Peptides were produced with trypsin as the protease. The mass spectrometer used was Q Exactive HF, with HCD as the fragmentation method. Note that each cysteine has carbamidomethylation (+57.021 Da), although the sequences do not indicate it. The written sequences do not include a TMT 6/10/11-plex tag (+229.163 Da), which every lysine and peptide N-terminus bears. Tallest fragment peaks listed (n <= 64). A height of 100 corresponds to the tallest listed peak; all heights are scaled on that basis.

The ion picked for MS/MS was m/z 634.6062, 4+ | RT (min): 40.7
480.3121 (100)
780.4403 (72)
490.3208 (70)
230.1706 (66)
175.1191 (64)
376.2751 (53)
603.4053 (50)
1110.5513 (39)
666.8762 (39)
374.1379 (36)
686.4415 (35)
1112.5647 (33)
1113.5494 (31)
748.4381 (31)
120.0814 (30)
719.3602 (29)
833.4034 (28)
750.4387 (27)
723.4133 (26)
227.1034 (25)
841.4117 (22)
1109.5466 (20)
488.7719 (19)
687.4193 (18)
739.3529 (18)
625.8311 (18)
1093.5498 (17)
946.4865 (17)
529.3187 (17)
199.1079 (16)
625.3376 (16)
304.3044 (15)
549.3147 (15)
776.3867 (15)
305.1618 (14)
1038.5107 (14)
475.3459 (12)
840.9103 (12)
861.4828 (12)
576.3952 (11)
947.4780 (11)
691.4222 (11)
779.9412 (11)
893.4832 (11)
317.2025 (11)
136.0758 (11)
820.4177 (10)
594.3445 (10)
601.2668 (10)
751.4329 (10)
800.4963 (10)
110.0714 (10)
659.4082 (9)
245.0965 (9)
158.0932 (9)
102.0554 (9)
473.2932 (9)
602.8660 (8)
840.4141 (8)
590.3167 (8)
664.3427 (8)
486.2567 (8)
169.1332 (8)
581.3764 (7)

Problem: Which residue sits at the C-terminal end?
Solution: Residue: lysine (K).

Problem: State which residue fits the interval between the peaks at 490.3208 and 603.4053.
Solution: Gap 113.0845: leucine or isoleucine (L/I), residue mass 113.0841.

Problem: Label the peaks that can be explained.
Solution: 376.2751 [y1], 490.3208 [y2], 603.4053 [y3], 750.4387 [y4], 488.7719 [y6^2+], 480.3121 [b4^2+], 666.8762 [b7^2+], 723.4133 [b8^2+], 780.4403 [b9^2+], 893.4832 [b11^2+], 473.2932 [y2-NH3], 686.4415 [y4-CH4SO], 861.4828 [y5-H2O], 374.1379 [internal-PM[+15.9949]E], 601.2668 [internal-PM[+15.9949]EIN], 102.0554 [immonium E], 230.1706 [cleaved tag]

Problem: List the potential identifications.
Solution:
1) MQLKPM[+15.9949]EINPEM[+15.9949]LNK | fairly high
2) M[+15.9949]QLKPMEINPEM[+15.9949]LNK | very low
Probable co-eluting peptide: SCIENIFR (2+), giving 175.1191 [y1], 549.3147 [y4], 590.3167 [b3], 719.3602 [b4], 833.4034 [b5], 946.4865 [b6]